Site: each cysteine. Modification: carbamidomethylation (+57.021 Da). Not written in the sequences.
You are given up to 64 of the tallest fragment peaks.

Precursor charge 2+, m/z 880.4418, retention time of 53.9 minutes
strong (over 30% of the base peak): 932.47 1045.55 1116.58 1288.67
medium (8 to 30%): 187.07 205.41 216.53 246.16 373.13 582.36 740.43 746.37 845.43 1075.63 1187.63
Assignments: y2 +AR (246.16) | y6 (746.37) | y7 +V (845.43) | y8 +S (932.47) | y9 +L (1045.55) | y10 +A (1116.58) | y11 +A (1187.63) | y12 +T (1288.67) | b2 +AD (187.07) | b4 +AD (373.13)
Peptide call: ADADVTAALSVEEIEAR
Assignment confidence: very high
Modifications: none
Molecular formula: C73H122N20O30
Precursor error: +3.1 ppm
Backbone bonds with an ion: 10 of 16
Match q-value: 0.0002
Residues the ladder does not order: A1-D2, A3-D4, E12-E15, A16-R17

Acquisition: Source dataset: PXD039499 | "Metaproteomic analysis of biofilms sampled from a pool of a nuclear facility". Bead-beating extraction, short SDS-PAGE band, reduction and alkylation, trypsin digestion; nanoLC on C18, 60 min gradient, Q Exactive HF data-dependent top20. Proteins were cut into peptides with trypsin. Instrument of acquisition: Q Exactive HF.